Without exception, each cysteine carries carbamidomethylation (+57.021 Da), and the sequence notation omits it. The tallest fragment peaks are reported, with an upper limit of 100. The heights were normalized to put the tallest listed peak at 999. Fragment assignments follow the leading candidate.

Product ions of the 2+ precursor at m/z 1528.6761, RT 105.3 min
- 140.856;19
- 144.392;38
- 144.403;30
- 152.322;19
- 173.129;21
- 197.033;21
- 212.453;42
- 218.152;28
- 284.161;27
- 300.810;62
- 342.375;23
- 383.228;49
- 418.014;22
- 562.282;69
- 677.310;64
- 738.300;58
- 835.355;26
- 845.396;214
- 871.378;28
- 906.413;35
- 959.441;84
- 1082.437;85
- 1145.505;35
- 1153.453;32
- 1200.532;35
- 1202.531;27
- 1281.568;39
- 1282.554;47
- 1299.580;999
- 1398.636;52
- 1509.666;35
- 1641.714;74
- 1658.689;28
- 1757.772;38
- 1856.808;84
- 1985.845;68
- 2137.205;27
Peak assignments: 218.152 is y2, 562.282 is y5, 677.310 is y6, 845.396 is y8, 959.441 is y9, 1145.505 is y11, 1202.531 is y12, 1299.580 is y13, 1398.636 is y14, 1641.714 is y16, 1856.808 is y18, 1985.845 is y19, 1200.532 is b10, 1658.689 is b14, 1757.772 is b15, 1281.568 is y13-H2O, 1282.554 is y13-NH3, 1509.666 is y15-NH3, 284.161 is b3-H2O, 383.228 is b4-H2O, 906.413 is b8-H2O, 173.129 is a2
Rank 1: TVTVSCEFFESQDQVPGGENPADTQDAK
ID confidence: probable, 90%
Modified residues: only the fixed ones; Formula: C128H194N34O51S; Bonds covered: 12 of 27; Residues the ladder does not order: T1-F9, S11-Q12, D13-Q14, G18-E19, P21-A22, T24-D26, A27-K28

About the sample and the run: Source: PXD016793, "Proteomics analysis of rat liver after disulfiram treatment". Origin (species): Rattus norvegicus. Experimental condition: strain: Sprague-Dawley; material: liver; treatment: disulfiram; dose: 100 mg/kg body weight; medium: standard diet; time: 12 weeks. Proteolysis was carried out with trypsin. Data were collected with HCD fragmentation on Q Exactive.